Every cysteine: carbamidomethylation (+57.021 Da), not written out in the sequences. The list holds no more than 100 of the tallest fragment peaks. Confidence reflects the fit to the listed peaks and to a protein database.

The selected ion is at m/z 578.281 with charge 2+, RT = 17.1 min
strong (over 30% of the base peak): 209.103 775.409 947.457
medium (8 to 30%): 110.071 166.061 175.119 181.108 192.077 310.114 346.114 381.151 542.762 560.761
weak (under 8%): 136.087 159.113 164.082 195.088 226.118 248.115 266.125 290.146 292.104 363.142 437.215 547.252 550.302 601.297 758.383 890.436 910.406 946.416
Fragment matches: 175.119 = y1+; 290.146 = y2+; 437.215 = y3+; 550.302 = y4+; 775.409 = y6+; 890.436 = y7+; 947.457 = y8+; 542.762 = y9++; 209.103 = b2+; 266.125 = b3+; 381.151 = b4+; 758.383 = y6-NH3+; 248.115 = b3-H2O+; 363.142 = b4-H2O+; 181.108 = a2+; 195.088 = HG internal; 226.118 = PQ internal; 310.114 = HGD internal; 601.297 = PQLFD internal; 110.071 = immonium H
Likeliest peptide: AHGDPQLFDR - firm
Modified residues: none
Molecular formula: C50H74N16O16
Monoisotopic mass: 1154.5469 Da
Intensity explained: 81%
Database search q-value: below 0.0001
Protein: Clp R domain-containing protein (SMACR_08097, A0A8S8ZQW4)
Protein positions: 69-78
Organism: Sordaria macrospora

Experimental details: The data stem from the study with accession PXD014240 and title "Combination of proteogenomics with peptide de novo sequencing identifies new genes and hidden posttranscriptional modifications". The origin of the sample is Sordaria macrospora. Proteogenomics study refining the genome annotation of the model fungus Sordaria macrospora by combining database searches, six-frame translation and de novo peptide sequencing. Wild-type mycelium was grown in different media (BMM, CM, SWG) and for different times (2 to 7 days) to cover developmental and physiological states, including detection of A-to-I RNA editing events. Conditions of this sample: strain: R19027 (wild type); genotype: wild type; genome: PRJNA391581; material: mycelium; time: 7 days; medium: BMM liquid medium; method: trypsin digestion, pH 8. Proteolysis: trypsin.